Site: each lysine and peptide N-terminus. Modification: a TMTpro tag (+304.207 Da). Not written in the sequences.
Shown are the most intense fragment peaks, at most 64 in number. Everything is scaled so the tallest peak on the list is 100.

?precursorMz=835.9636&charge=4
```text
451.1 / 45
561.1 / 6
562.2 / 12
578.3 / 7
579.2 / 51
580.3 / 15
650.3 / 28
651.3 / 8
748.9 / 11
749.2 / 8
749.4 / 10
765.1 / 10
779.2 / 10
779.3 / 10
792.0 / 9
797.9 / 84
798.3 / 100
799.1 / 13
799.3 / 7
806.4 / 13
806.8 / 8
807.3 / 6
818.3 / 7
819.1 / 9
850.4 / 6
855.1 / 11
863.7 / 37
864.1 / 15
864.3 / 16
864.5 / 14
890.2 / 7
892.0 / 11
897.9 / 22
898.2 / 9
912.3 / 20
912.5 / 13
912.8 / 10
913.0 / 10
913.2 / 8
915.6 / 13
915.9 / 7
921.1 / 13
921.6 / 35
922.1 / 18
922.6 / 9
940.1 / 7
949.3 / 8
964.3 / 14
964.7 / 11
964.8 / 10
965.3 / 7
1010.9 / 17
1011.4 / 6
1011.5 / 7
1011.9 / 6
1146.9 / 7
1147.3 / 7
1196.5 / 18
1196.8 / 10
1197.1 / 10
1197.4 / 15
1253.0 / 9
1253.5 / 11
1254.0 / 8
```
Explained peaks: y1+ = 451.1; y2-H2O+ = 561.1; y2-NH3+ = 562.2; y2+ = 579.2; y2+ isotope = 580.3; y3+ = 650.3; y3+ isotope = 651.3; b8++ = 748.9; y4+ = 779.2; b9++ = 806.4; y5-H2O+ = 818.3; b10++ = 863.7; b5+ = 864.3; b11++ = 912.3; b13++ = 1010.9; b16++ = 1146.9; b17++ = 1196.5; b18++ = 1253.5
First choice: NGFIQSLKDDPS(-h2o)QSANVLGEAQK - more likely than not, 65%; alternatively NGFIQSLKDDPSQS(-h2o)ANVLGEAQK - less likely, 20%; alternatively another sequence or form - less likely, 15%
Too few site-determining ions to place the modification firmly.
From protein: Immunoglobulin G-binding protein A (spa, P38507); Position in protein: 62-84; Protein's organism: Staphylococcus aureus

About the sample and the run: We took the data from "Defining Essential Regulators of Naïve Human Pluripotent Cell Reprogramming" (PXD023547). The sample was sourced from Homo sapiens. Experimental condition: material: pluripotent stem cell chromatin; extract: anti-PCGF3+5 chromatin immunoprecipitation (RIME). Proteins were digested with trypsin. Recorded with CID fragmentation (instrument: Orbitrap Fusion Lumos). Fragments were measured at unit resolution, so match them within 0.5 m/z.